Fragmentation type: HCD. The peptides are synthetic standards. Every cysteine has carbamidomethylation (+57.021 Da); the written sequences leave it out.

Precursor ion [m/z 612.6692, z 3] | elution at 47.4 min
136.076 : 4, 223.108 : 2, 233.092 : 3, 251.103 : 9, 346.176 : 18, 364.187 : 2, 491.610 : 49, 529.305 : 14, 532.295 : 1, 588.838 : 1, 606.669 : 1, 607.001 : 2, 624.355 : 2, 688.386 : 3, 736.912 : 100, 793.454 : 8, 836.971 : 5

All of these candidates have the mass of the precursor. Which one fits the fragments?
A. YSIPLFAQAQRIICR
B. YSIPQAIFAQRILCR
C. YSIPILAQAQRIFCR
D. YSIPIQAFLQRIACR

Chosen: B (YSIPQAIFAQRILCR).

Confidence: very high, 99%
Explained peaks: y12^2 (736.912); y12^3 (491.610); b3-18 (346.176); y13^3 (529.305); b2 (251.103); y13^2 (793.454); y14^2 (836.971); immonium Y (136.076); y11^2 (688.386); b2-18 (233.092); precursor-17^3 (607.001); y10^2 (624.355); a2 (223.108); b3 (364.187); precursor-18^3 (606.669); y9^2 (588.838); y8^2 (532.295)